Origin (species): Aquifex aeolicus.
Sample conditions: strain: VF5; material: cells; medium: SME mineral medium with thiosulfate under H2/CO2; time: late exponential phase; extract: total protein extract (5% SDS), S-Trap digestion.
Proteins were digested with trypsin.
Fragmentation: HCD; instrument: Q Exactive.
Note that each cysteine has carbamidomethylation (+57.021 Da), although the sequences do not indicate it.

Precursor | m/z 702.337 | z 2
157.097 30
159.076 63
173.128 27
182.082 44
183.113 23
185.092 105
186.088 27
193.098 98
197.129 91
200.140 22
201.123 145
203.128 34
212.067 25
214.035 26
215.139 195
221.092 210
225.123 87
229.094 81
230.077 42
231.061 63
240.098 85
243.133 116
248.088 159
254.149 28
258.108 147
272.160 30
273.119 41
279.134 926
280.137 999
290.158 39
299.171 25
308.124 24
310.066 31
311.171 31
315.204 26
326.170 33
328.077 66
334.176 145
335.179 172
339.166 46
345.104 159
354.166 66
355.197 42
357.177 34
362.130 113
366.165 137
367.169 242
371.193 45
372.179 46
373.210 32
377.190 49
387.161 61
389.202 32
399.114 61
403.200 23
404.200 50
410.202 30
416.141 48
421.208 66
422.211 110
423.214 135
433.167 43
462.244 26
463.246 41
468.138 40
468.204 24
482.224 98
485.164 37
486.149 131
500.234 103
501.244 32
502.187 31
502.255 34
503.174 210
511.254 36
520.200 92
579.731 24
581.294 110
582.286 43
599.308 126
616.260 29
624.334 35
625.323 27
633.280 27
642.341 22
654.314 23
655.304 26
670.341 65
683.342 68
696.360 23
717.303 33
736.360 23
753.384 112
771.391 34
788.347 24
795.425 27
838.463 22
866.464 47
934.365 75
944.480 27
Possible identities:
1. EIEQVATISANND, probability 99%
Chemical formula: C57H94N16O25
Bond coverage: 10 of 12
Observed mass: 1402.659 Da
Order taken from the database: E1-I2, N12-D13
Annotated peaks: y2 +ND (248.088), y3 +N (362.130), y4 +A (433.167), y5 +S (520.200), y6 +I (633.280), b2 +EI (243.133), b3 +E (372.179), b4 +Q (500.234), b5 +V (599.308), b6 +A (670.341), b7 +T (771.391), y2-H2O (230.077), y2-NH3 (231.061), y3-NH3 (345.104), y4-NH3 (416.141), y5-H2O (502.187), y5-NH3 (503.174), y6-NH3 (616.260), y7-NH3 (717.303), y8-NH3 (788.347), b2-H2O (225.123), b3-H2O (354.166), b4-H2O (482.224), b5-H2O (581.294), b7-H2O (753.384), b8-H2O (866.464), a2 (215.139), a6 (642.341), int VAT-H2O (254.149), int VAT (272.160), int SAN (273.119), int QVA (299.171), int EQV-H2O (339.166), int EQV (357.177), int IEQ (371.193), int ATIS (373.210), int SANN (387.161)